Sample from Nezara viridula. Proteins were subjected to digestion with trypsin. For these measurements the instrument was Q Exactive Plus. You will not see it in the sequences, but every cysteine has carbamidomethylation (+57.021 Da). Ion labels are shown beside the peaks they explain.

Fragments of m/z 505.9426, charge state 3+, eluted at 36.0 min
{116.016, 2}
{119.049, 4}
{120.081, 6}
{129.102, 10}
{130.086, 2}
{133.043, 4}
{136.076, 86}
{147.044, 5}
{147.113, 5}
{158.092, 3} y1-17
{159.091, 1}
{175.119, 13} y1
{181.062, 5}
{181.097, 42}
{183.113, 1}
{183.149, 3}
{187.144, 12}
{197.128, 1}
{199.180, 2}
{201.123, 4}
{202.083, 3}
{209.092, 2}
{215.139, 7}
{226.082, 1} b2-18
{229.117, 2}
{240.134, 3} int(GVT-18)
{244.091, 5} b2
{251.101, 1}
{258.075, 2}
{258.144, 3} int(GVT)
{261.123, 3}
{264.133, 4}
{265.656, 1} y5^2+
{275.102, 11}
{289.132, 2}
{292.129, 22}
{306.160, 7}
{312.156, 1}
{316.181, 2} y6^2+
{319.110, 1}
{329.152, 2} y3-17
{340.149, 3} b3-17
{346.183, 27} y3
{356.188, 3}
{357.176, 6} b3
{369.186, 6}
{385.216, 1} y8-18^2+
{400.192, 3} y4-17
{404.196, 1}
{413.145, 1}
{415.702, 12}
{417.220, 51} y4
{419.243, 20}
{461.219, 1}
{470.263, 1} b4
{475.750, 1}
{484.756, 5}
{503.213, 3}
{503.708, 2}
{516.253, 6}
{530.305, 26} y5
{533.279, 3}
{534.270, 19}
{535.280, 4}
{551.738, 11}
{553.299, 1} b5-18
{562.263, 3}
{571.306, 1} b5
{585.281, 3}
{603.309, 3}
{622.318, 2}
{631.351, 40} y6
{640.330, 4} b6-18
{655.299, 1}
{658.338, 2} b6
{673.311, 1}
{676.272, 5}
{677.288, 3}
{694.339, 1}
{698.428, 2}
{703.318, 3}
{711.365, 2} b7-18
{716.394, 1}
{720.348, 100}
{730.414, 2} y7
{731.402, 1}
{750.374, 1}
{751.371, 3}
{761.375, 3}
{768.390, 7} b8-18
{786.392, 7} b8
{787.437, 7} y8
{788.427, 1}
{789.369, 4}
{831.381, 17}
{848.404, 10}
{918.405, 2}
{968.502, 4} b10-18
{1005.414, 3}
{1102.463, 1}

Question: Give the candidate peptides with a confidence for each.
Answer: QDILTSAGVTLAGNR, 99%
Probable co-eluting peptide: YQWDIMR (2+, m/z 506.24): b2 292.129, y2 306.160, y3 419.243, y4 534.270, y5 720.348, y6 848.404